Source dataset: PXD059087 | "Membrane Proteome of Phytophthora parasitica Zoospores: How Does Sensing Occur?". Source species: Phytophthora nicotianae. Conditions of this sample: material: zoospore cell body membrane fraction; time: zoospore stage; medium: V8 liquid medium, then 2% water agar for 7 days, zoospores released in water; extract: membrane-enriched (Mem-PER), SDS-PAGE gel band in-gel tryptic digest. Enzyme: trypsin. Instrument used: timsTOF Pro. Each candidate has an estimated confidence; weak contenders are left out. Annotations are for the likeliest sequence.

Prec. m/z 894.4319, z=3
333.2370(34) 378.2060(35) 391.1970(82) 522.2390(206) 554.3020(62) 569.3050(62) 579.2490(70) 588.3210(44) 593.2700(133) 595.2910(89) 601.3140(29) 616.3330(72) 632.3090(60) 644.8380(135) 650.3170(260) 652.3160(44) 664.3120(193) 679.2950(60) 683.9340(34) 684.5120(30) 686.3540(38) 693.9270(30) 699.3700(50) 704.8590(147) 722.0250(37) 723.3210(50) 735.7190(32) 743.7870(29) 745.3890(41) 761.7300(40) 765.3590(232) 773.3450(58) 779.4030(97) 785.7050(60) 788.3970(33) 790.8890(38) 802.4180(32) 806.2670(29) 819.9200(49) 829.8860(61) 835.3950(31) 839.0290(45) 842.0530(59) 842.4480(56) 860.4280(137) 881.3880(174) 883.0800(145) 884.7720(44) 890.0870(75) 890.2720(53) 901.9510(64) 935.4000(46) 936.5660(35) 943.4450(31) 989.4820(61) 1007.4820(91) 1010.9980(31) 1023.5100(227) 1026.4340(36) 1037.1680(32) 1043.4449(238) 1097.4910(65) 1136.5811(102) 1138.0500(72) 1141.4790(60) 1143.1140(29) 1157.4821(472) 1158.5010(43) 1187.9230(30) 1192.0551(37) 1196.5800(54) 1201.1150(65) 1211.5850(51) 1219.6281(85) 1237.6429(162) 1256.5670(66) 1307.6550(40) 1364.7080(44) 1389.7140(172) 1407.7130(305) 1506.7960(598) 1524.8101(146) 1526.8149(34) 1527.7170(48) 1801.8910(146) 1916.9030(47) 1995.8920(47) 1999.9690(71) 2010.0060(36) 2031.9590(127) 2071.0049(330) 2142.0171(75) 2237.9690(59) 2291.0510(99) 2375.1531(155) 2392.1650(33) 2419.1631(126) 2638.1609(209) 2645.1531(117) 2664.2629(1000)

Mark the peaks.
391.1970,b4
522.2390,y4
579.2490,y10^2
593.2700,y5
632.3090,b7-18
650.3170,b7
664.3120,y6
679.2950,y12^2
765.3590,y7
773.3450,y14^2
829.8860,y15^2
842.4480,b9-18
1007.4820,y18-18^2
1023.5100,b10
1026.4340,y9-17
1043.4449,y9
1136.5811,b11
1157.4821,y10
1219.6281,b12-18
1237.6429,b12
1256.5670,y11
1407.7130,b14-18
1506.7960,b15-18
1524.8101,b15
1801.8910,b17
1916.9030,b18
1999.9690,b19-18
2031.9590,y18
2071.0049,b20-18
2142.0171,b21-18
2291.0510,y21
2375.1531,b23
2419.1631,y23

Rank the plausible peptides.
{"VYGAGTTPLYLTSTVNYDTAANTC[Carbamidomethyl]K": 0.99}

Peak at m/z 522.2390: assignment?
The m/z 522.2390 peak is y4, meaning the last 4 residues (NTCK), charge 1+.